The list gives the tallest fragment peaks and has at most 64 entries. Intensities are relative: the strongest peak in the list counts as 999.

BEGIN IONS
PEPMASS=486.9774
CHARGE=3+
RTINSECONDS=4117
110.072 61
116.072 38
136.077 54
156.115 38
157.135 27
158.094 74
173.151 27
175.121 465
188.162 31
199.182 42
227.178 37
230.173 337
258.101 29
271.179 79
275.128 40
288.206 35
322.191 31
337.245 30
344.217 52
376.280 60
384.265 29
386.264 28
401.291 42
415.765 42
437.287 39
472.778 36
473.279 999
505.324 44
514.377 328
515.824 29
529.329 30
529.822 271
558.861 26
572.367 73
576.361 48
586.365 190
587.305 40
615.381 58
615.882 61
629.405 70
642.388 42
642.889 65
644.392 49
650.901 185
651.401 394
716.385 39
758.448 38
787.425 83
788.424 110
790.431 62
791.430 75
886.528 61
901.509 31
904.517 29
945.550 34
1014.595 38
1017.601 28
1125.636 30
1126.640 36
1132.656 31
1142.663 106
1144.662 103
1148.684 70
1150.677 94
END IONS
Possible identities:
1. [+229.1629]-NK[+229.1629]EDILIR [firm, 99%]
Modified residues: a TMT 6/10/11-plex tag on the N-terminus and a TMT 6/10/11-plex tag on K2
Chemical formula: C59[13C]8H117N15[15N]2O18
Error: +9.0 ppm
Explained intensity: 54%
Protein match: Transcriptional regulator, TetR family (Dhaf_4533, B8FWN6)
Observed mass: 1457.910 Da
Stretches of unproven order: none
Annotation: 158.09: y1-NH3 | 175.12: y1 | 199.18: internal IL-CO | 227.18: internal IL | 230.17: whole tag | 271.18: y2-NH3 | 288.21: y2 | 344.22: b1 | 384.27: y3-NH3 | 401.29: y3 | 415.77: b3++ | 473.28: b4++ | 514.38: y4 | 529.82: b5++ | 586.37: b6++ | 629.41: y5 | 758.45: y6 | 945.55: b4

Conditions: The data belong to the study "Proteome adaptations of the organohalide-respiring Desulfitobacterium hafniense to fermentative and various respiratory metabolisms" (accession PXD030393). The sample material stems from Desulfitobacterium hafniense DCB-2. Sample conditions: strain: DCB-2; material: cells; extract: OFF-Gel peptide fraction; fraction: 07. Proteins were cut into peptides with trypsin. Instrument used: Orbitrap Fusion Lumos. Fragmentation used: HCD.